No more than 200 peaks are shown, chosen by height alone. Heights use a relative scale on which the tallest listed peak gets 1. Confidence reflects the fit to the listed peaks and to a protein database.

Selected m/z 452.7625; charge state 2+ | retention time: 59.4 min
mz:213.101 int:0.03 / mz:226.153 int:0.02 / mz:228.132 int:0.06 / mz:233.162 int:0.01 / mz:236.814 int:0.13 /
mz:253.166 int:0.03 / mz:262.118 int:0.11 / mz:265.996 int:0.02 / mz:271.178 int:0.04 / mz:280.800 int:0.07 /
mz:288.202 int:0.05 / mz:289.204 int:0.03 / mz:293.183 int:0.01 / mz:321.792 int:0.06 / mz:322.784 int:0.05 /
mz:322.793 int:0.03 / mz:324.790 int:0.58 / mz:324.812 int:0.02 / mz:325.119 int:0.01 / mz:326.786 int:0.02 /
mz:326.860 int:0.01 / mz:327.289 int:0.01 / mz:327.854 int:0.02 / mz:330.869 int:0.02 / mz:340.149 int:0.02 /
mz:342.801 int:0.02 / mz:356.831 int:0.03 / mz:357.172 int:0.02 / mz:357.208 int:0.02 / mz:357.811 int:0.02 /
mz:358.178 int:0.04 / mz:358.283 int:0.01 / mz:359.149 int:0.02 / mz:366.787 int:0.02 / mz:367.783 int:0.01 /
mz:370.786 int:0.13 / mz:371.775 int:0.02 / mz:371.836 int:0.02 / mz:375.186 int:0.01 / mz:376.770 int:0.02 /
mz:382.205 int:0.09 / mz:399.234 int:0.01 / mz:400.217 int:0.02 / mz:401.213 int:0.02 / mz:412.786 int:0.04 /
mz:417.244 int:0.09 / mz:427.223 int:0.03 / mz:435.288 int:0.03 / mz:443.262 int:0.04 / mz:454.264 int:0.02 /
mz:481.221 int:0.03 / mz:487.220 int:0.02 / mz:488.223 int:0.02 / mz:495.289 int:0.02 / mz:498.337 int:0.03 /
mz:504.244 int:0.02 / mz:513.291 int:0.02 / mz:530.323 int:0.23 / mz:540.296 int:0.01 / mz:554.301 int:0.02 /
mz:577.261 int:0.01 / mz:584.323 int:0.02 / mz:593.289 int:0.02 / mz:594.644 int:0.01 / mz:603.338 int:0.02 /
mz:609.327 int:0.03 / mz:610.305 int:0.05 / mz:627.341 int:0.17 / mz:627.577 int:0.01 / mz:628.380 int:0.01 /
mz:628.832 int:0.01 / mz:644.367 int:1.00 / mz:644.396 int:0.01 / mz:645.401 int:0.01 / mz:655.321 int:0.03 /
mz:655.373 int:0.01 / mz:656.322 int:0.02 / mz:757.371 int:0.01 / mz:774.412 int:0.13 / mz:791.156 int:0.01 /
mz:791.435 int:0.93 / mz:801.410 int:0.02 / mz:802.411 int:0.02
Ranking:
1) IFNLELR (near certain)
PTMs: none
Elemental formula: C42H69N11O11
Backbone bonds with an ion: 5 of 6
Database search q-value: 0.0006
Species: Bos taurus
Measured neutral mass: 903.510 Da
Order not fixed by the main ion series: L6-R7
Explained peaks: 228.13 -> int(NL); 233.16 -> a2; 262.12 -> int(FN); 271.18 -> y2-NH3; 288.20 -> y2; 357.17 -> int(NLE); 358.18 -> b3-NH3; 399.23 -> y3-H2O; 400.22 -> y3-NH3; 417.24 -> y3; 504.24 -> int(FNLE); 513.29 -> y4-NH3; 530.32 -> y4; 627.34 -> y5-NH3; 644.37 -> y5; 774.41 -> y6-NH3; 791.44 -> y6

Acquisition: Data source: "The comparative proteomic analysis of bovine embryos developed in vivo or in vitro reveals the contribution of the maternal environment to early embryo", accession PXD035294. The biological material was derived from Bos taurus. Peptides were generated by digestion with trypsin. These spectra were measured on timsTOF.